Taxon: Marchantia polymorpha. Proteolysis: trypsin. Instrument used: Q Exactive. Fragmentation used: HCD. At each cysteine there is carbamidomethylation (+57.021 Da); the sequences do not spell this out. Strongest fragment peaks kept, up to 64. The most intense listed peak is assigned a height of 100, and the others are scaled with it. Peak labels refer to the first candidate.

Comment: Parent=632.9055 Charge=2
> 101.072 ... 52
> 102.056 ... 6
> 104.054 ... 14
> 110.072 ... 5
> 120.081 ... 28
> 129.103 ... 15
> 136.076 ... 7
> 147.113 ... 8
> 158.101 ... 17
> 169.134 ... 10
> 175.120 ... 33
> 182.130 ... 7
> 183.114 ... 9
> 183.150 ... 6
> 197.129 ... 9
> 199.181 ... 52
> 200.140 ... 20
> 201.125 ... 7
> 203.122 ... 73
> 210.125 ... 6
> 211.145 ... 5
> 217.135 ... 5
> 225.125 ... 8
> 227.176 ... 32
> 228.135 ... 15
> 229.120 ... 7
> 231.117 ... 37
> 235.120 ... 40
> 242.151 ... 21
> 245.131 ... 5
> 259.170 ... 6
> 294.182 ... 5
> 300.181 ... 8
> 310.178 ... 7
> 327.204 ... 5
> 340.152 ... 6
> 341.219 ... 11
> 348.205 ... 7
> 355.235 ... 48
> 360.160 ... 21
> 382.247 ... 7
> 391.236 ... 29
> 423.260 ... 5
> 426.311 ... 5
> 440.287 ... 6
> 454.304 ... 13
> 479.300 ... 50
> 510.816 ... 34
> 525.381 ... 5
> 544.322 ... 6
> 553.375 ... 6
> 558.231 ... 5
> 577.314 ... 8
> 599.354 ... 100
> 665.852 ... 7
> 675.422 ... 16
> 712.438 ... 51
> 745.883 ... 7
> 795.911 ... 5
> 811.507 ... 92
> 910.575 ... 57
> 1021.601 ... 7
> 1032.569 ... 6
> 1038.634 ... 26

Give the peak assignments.
y1 +R = 175.12; y5 = 599.35; y5^2 = 300.18; y6 +L = 712.44; y7 +V = 811.51; y8 +V = 910.58; y9 +Q = 1038.63; b2 +LL = 227.18; b3 +Q = 355.24; b4 +V = 454.30; b5 +V = 553.38; y6-NH3^2 = 348.21; y9-NH3 = 1021.60; y9-H2O^2 = 510.82; a2 = 199.18; a4 = 426.31; a5 = 525.38; int(LP-CO) = 183.15; int(QV-CO) = 200.14; int(LP) = 211.15; int(QV) = 228.14; int(LQ) = 242.15; int(QVV) = 327.20; int(LQV) = 341.22; int(LQVV) = 440.29; Imm-Q = 101.07

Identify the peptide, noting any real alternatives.
LLQVVLPIVDR
Posterior probability: 99%

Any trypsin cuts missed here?
No.

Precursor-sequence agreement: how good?
From the calculated m/z, 632.9030, an error of +3.9 ppm follows.

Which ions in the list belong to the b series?
b2, b3, b4 and b5.

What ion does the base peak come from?
That's y5 at m/z 599.354, in other words the last 5 residues (PIVDR), charge 1+.